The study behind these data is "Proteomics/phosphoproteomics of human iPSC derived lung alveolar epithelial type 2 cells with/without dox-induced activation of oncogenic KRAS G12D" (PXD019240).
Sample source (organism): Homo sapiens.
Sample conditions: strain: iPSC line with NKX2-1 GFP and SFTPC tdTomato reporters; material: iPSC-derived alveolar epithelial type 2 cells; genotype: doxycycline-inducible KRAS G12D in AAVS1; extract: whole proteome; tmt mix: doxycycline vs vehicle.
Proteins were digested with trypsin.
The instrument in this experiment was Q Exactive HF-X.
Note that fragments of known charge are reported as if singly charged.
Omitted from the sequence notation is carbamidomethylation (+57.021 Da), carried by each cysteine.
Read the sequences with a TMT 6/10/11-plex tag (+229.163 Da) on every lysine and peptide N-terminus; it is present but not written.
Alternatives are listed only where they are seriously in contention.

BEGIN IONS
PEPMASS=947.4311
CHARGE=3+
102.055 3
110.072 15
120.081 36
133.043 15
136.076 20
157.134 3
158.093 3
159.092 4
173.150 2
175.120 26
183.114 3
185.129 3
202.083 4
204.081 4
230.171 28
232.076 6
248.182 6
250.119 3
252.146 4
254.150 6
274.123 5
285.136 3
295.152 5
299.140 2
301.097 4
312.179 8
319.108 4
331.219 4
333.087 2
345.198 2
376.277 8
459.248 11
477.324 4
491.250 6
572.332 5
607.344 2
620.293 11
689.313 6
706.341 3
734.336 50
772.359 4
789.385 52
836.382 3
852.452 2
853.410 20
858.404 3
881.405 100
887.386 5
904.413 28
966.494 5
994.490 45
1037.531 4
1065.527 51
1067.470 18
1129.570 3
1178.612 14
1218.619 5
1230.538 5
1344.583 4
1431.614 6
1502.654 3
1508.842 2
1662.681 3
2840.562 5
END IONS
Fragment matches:
102.06  Imm-E
110.07  Imm-H
120.08  Imm-F
133.04  Imm-C(cam)
136.08  Imm-Y
157.13  int. LA-CO
158.09  y1-NH3
175.12  y1
185.13  int. LA
202.08  int. SN
204.08  int. CA-CO
230.17  intact tag
232.08  int. CA
274.12  int. LC
285.14  int. FH
295.15  y2-NH3
301.10  int. CAS-H2O
312.18  y2
319.11  int. CAS
331.22  b1
333.09  int. N(deam)GC
459.25  y3
491.25  b2
572.33  y4
620.29  b3
706.34  a4
734.34  b4
772.36  y6-NH3
789.39  y6
853.41  a5
881.41  b5
887.39  y7-NH3
904.41  y7
966.49  a6
994.49  b6
1037.53  a7
1065.53  b7
1067.47  y8
1178.61  b8
1230.54  y9
1344.58  y10
1431.61  y11
1502.65  y12
1662.68  y13
Matches: {"TCENFLALCASNYYN(deam)GCIFHR": "very strong"}
PTMs: deamidation on N15 | Chemical formula: C121[13C]4H183N32[15N]O37S3 | Matched intensity: 89% | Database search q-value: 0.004 | Protein match: Peptidyl-prolyl cis-trans isomerase-like 3 (PPIL3, Q9H2H8) | Organism: Homo sapiens | Neutral mass: 2839.271 Da | Order not fixed by the main ion series: G16-C17